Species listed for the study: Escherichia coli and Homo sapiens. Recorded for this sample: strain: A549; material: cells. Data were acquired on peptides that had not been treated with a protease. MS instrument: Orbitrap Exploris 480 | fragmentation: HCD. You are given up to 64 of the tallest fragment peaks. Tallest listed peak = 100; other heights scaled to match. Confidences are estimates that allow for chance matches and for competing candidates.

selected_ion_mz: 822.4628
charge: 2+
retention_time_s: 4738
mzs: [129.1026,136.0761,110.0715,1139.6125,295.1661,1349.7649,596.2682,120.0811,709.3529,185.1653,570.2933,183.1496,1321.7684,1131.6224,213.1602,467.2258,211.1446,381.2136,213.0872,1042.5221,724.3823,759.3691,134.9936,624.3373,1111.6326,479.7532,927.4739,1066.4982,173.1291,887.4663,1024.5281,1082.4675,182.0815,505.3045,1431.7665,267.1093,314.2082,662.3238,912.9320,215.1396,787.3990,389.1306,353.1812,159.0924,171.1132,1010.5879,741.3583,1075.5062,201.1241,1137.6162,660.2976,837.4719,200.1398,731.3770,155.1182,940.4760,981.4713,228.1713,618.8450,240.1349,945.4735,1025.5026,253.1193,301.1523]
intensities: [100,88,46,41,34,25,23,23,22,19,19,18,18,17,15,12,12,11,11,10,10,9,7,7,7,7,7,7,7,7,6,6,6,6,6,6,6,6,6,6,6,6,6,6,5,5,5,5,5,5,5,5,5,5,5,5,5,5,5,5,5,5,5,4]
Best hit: VLTAQPRLMEPIYL
How sure: 99%
Chemical formula: C76H126N18O20S; Theoretical neutral mass: 1642.9116 Da; Intensity explained: 37%; Backbone bonds with an ion: 7 of 13; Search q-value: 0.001; From protein: Elongation factor 2 (EEF2, P13639); Position in protein: 733-746; Species: Homo sapiens; Order not fixed by the main ion series: V1-L2, A4-Q5, P6-M9, Y13-L14
Peaks accounted for: 136.0761 immonium Y, 185.1653 a2, 213.1602 b2, 295.1661 y2, 301.1523 int TAQ, 314.2082 b3, 505.3045 y4, 618.8450 b11^2, 724.3823 int PRLMEP, 1010.5879 b9, 1111.6326 a10, 1131.6224 y9, 1139.6125 b10, 1321.7684 a12, 1349.7649 b12, 1431.7665 y12